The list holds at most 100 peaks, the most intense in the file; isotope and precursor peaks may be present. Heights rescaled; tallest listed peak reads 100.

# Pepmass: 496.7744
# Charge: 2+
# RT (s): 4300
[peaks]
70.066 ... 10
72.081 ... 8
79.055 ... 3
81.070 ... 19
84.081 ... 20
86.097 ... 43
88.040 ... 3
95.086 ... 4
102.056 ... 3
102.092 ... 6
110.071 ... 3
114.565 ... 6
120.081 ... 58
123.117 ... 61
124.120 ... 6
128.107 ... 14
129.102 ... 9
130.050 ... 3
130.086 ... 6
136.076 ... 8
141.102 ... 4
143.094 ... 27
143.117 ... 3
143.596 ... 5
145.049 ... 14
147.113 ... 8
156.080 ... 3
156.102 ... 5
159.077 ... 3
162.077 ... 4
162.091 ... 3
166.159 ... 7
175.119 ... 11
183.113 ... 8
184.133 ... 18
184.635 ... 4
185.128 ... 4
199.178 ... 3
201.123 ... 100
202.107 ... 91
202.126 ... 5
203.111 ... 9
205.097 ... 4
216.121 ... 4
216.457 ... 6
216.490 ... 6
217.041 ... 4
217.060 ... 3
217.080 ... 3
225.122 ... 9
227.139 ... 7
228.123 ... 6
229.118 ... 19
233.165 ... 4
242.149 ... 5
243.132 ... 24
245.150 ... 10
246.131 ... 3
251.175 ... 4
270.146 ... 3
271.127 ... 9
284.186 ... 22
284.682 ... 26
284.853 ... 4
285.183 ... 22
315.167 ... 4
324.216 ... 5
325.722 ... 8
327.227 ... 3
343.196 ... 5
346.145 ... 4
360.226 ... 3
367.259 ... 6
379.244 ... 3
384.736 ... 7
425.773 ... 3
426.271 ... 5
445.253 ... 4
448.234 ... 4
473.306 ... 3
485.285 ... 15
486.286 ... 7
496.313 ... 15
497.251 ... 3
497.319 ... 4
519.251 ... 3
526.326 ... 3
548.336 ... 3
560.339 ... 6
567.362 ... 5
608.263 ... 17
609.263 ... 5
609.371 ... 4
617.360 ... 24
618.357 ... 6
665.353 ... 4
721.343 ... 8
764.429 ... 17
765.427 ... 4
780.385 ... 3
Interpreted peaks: 147.113 = y1, 360.226 = y3, 473.306 = y4, 560.339 = y5, 617.360 = y6, 764.429 = y7, 229.118 = b2, 129.102 = y1-H2O, 130.086 = y1-NH3, 343.196 = y3-NH3, 88.040 = a1, 201.123 = a2, 315.167 = SLN internal, 72.081 = imm V, 84.081 = imm K-NH3, 86.097 = imm L/I, 120.081 = imm F, 202.126 = a2 iso1, 765.427 = y7 iso1
Sequence: DLFGSLNVK (confidence 99%)
PTMs: none
Elemental formula: C45H73N11O14
Calculated mass: 991.5338 Da
Precursor error: +0.4 ppm
Protein: Lipid transferase CIDEB (Cideb, O70303)
Protein positions: 144-152
Species: Mus musculus

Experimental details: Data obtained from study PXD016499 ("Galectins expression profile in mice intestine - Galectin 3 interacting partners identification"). The sample was prepared from Mus musculus. Sample details: strain: C57BL/6; material: jejunum enterocytes. Proteolysis was carried out with trypsin. Fragmented using HCD.